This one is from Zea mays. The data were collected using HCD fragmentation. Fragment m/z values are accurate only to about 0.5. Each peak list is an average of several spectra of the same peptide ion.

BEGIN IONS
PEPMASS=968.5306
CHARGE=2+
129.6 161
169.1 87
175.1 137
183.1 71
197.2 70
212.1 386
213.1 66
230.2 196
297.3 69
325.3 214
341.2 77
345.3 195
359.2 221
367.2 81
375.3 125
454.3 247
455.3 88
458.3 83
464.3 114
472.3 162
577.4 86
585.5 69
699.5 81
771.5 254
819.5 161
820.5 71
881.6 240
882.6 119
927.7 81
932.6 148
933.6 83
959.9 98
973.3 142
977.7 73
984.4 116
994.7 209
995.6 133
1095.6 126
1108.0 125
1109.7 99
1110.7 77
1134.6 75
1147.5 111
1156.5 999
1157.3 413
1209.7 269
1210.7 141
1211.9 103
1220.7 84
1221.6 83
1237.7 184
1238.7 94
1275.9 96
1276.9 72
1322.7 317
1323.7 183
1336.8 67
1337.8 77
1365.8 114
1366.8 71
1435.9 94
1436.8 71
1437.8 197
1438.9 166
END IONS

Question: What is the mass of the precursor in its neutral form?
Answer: Neutral mass: 1935.047 Da; formula: (m/z − 1.00728) × 2.

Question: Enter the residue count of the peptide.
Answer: Residue count: 17.

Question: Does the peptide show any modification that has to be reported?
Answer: None.

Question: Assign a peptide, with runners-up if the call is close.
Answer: KLGTVTVQDLPFFDTVR (prob. 99%)

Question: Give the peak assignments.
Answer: 175.1 [y1+], 375.3 [y3+], 699.5 [b7+], 819.5 [y14++], 881.6 [y7+], 882.6 [y7+ 13C], 959.9 [parent-H2O++], 977.7 [y8-NH3+], 994.7 [y8+], 995.6 [y8+ 13C], 1109.7 [y9+], 1110.7 [y9+ 13C], 1134.6 [b11-H2O+], 1220.7 [y10-NH3+], 1237.7 [y10+], 1238.7 [y10+ 13C], 1336.8 [y11+], 1437.8 [y12+], 1438.9 [y12+ 13C]

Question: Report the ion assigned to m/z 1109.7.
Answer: The peak at m/z 1109.7 comes from y9+, that is, the last 9 residues (DLPFFDTVR), charge 1+.

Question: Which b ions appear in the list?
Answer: b7.